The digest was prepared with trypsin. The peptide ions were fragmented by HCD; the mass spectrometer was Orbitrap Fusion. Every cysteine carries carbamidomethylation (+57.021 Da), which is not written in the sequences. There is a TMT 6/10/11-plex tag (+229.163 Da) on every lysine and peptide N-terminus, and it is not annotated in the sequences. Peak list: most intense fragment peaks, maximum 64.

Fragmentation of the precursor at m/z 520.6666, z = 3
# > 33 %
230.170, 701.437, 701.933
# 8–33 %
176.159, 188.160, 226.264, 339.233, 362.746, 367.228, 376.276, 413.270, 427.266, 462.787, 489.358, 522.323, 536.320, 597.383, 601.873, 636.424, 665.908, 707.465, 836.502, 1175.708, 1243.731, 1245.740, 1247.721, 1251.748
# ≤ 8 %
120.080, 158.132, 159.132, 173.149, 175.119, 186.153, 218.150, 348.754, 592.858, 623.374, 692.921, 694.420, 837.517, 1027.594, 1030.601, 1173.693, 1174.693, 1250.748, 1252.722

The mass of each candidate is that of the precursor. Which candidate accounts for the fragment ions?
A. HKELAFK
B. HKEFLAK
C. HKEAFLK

C = HKEAFLK.

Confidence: almost certain, 99%
Fragment ions:
cleaved tag: 230.170
b(3)²⁺: 427.266
y(1): 376.276
y(6)²⁺: 597.383
b(1): 367.228
b(5)²⁺: 536.320
y(2): 489.358
b(4)²⁺: 462.787
y(5): 836.502
y(4): 707.465
y(3): 636.424
b(2)²⁺: 362.746
a(1): 339.233
imm F: 120.080
b(6)²⁺: 592.858